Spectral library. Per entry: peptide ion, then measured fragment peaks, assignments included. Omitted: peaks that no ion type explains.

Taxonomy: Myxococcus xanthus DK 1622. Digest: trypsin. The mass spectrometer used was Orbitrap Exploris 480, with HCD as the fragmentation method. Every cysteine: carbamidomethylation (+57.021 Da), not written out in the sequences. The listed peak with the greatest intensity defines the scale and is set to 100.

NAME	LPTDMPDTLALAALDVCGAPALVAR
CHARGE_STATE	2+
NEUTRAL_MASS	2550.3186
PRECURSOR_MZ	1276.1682
mz & I & Annotation \\
296.1234 & 7 & internal-PTD-H2O \\
314.1369 & 25 & internal-PTD \\
345.2240 & 11 & y3+ \\
399.2223 & 6 & a4+ \\
427.2230 & 32 & b4+ \\
445.1748 & 30 & internal-PTDM \\
530.2690 & 26 & a5+ \\
558.2601 & 68 & b5+ \\
611.3423 & 12 & internal-PDTLAL \\
626.4011 & 57 & y6+ \\
657.2578 & 8 & internal-PTDMPD \\
697.4297 & 6 & y7+ \\
754.4536 & 24 & y8+ \\
770.3452 & 17 & b7+ \\
853.3868 & 10 & b8-H2O+ \\
871.3998 & 20 & b8+ \\
914.4911 & 50 & y9+ \\
966.4535 & 13 & b9-H2O+ \\
984.4768 & 25 & b9+ \\
997.5430 & 9 & y20++ \\
998.0430 & 11 & y20++ isotope \\
1013.5648 & 48 & y10+ \\
1037.5048 & 9 & b10-H2O+ \\
1055.5042 & 35 & b10+ \\
1128.5861 & 50 & y11+ \\
1168.5929 & 25 & b11+ \\
1219.6215 & 15 & y24++ \\
1239.6421 & 27 & b12+ \\
1241.6642 & 51 & y12+ \\
1267.1675 & 13 & p-H2O++ \\
1310.6830 & 15 & b13+ \\
1312.7076 & 90 & y13+ \\
1383.7466 & 93 & y14+ \\
1423.7491 & 9 & b14+ \\
1496.8284 & 57 & y15+ \\
1538.7537 & 9 & b15+ \\
1567.8582 & 65 & y16+ \\
1680.9364 & 19 & y17+ \\
1781.9969 & 24 & y18+ \\
1897.0203 & 9 & y19+ \\
1925.9371 & 8 & b19+ \\
1994.0829 & 100 & y20+ \\
Reliability: high, 99%

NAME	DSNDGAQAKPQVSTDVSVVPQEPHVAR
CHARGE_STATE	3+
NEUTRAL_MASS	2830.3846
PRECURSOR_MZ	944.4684
mz & I & Annotation \\
304.1149 & 2 & internal-STD \\
325.1871 & 2 & internal-PQV \\
355.1609 & 3 & internal-PQE \\
403.1812 & 3 & internal-VSTD \\
432.1379 & 2 & b4+ \\
467.2485 & 33 & y8++ \\
516.7824 & 9 & y9++ \\
543.1689 & 2 & b6-NH3+ \\
560.1936 & 4 & b6+ \\
579.3359 & 10 & y5+ \\
606.2878 & 2 & b12++ \\
609.8312 & 2 & y11++ \\
628.2961 & 5 & internal-PQVSTD \\
671.2288 & 1 & b7-NH3+ \\
700.3330 & 2 & b14++ \\
708.3762 & 3 & y6+ \\
742.2628 & 3 & b8-NH3+ \\
748.8304 & 3 & b15-H2O++ \\
749.3309 & 3 & b15-NH3++ \\
757.8387 & 13 & b15++ \\
759.2847 & 6 & b8+ \\
798.3698 & 2 & b16-H2O++ \\
798.8681 & 3 & b16-NH3++ \\
807.3702 & 6 & b16++ \\
836.4395 & 3 & y7+ \\
841.8847 & 14 & b17-H2O++ \\
850.8851 & 7 & b17++ \\
887.3836 & 4 & b9+ \\
891.4178 & 6 & b18-H2O++ \\
900.4259 & 3 & b18++ \\
933.4893 & 100 & y8+ \\
941.4470 & 1 & b19-NH3++ \\
949.9540 & 1 & b19++ \\
973.0098 & 1 & y18++ \\
1032.5593 & 22 & y9+ \\
1037.0573 & 1 & y19++ \\
1112.5038 & 2 & b11+ \\
1131.6272 & 6 & y10+ \\
1211.5663 & 7 & b12+ \\
1218.6594 & 14 & y11+ \\
1298.6101 & 2 & b13+ \\
1317.7231 & 2 & y12+ \\
1432.7522 & 2 & y13+ \\
1514.6548 & 3 & b15+ \\
1613.7373 & 2 & b16+ \\
1682.7712 & 2 & b17-H2O+ \\
1700.7854 & 1 & b17+ \\
1799.8401 & 3 & b18+ \\
1898.8969 & 9 & b19+ \\
Reliability: high, 99%